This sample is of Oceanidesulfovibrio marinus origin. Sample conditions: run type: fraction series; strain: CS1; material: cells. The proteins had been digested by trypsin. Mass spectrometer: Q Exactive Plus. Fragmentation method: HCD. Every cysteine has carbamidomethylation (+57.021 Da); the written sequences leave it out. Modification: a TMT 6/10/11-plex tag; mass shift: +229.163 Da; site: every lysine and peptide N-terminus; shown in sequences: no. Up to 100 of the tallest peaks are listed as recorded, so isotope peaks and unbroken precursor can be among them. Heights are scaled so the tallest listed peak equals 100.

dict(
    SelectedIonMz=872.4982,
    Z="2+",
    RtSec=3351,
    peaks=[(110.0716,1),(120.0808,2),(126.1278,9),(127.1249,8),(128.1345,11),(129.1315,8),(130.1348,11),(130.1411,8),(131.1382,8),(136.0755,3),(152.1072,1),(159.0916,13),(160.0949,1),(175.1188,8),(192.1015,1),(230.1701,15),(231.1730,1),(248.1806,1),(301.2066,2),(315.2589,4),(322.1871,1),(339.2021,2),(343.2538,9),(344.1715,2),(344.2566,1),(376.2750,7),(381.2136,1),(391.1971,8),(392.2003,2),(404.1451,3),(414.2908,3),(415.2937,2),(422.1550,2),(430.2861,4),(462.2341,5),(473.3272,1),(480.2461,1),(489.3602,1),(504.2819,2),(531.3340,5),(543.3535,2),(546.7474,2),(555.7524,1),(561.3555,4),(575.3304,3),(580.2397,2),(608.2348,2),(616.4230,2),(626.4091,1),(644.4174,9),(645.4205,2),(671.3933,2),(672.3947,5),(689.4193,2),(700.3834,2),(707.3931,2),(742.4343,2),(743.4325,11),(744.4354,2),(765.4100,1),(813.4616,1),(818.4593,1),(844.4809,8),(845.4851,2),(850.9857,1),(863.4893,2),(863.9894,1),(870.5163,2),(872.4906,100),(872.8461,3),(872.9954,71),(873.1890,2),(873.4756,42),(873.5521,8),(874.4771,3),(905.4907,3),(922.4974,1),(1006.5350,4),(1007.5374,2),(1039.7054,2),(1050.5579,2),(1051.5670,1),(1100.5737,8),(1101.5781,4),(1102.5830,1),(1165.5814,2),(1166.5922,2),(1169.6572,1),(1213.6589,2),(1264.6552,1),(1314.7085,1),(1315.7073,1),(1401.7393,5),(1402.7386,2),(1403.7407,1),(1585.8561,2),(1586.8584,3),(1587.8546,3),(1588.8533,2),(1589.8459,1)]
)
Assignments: 872.4906 precursor^2 | 872.9954 precursor^2 iso1 | 230.1701 cleaved tag | 159.0916 imm W | 130.1348 reporter ion | 128.1345 reporter ion | 126.1278 reporter ion | 644.4174 b4 | 343.2538 b1 | 175.1188 y1 | 129.1315 reporter ion | 127.1249 reporter ion | 130.1411 reporter ion | 1100.5737 y9 | 131.1382 reporter ion | 531.3340 b3 | 1401.7393 y12 | 1101.5781 y9 iso1 | 315.2589 a1 | 430.2861 b2 | 575.3304 y4 | 863.4893 precursor-H2O^2 | 1402.7386 y12 iso1 | 870.5163 b6 | 344.1715 y2-NH3 | 645.4205 b4 iso1 | 616.4230 a4 | 1213.6589 y10 | 863.9894 precursor-H2O^2 iso1 | 1102.5830 y9 iso2 | 626.4091 b4-H2O | 1314.7085 y11 | 1403.7407 y12 iso2 | 344.2566 b1 iso1 | 231.1730 cleaved tag iso1 | 160.0949 imm W iso1 | 1169.6572 b9 | 1315.7073 y11 iso1
Candidate: LSTLPELGETLWR [firm]
Calculated mass: 1742.9770 Da
Bonds covered: 7 of 12
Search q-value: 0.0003
Protein match: Sulfurtransferase-like selenium metabolism protein YedF (yedF, A0ABX6NBY2)
Species: Oceanidesulfovibrio marinus
Precursor neutral mass: 1742.982 Da
Termini: one end was not made by the enzyme